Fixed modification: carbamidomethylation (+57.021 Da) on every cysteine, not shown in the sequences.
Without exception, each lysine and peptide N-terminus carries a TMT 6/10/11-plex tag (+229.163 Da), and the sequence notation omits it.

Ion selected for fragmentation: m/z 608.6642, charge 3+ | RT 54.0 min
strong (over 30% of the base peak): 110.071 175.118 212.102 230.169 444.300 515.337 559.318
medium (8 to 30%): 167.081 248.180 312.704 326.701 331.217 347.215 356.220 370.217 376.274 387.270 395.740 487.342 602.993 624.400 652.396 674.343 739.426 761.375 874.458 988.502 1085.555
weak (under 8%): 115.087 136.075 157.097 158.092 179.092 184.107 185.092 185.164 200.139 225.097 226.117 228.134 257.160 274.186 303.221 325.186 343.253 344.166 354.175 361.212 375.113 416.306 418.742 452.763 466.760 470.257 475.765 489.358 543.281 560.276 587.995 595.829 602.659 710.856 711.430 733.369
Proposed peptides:
  TLAHSPNLSDGDLVR (99%)
Molecular formula: C75[13C]4H131N22[15N]O26
From protein: Interferon-induced very large GTPase 1 (Gvin1, Q80SU7)
Residues: 169-183
Species: Mus musculus
Measured neutral mass: 1822.971 Da
What each peak is: 110.071 -> Imm-H; 515.337 -> b3; 175.118 -> y1; 559.318 -> y5; 444.300 -> b2; 212.102 -> internal PN; 230.169 -> tag ion; 387.270 -> y3; 326.701 -> b4++; 761.375 -> y7; 370.217 -> b5++; 331.217 -> b1; 652.396 -> b4; 1085.555 -> y10; 874.458 -> y8; 674.343 -> y6; 739.426 -> b5; 988.502 -> y9; 487.342 -> a3; 624.400 -> a4; 602.993 -> precursor-NH3+++; 167.081 -> internal SP-H2O; 184.107 -> internal PN-CO; 475.765 -> b7++; 466.760 -> b7-H2O++; 711.430 -> a5; 225.097 -> internal HS; 602.659 -> precursor-H2O+++; 158.092 -> y1-NH3; 185.092 -> internal SP; 416.306 -> a2; 257.160 -> y2-NH3; 361.212 -> b5-H2O++; 325.186 -> internal PNL; 543.281 -> y10++; 375.113 -> internal SDGD; 418.742 -> b6++; 200.139 -> internal NL-CO; 157.097 -> internal SP-CO; 274.186 -> y2; 303.221 -> a1; 228.134 -> internal NL

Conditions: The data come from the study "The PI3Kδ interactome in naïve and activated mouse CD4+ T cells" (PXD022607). Source organism: Mus musculus. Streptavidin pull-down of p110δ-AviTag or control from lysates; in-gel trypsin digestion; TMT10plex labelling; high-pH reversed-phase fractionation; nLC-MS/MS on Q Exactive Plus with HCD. Sample conditions: material: CD4+ T cell blasts; extract: streptavidin affinity purification; mixed: p110δ-AviTag vs control pull-down, unstimulated vs TCR-stimulated. Proteolysis was carried out with trypsin. Mass spectrometer: Q Exactive Plus. Fragmentation method: HCD.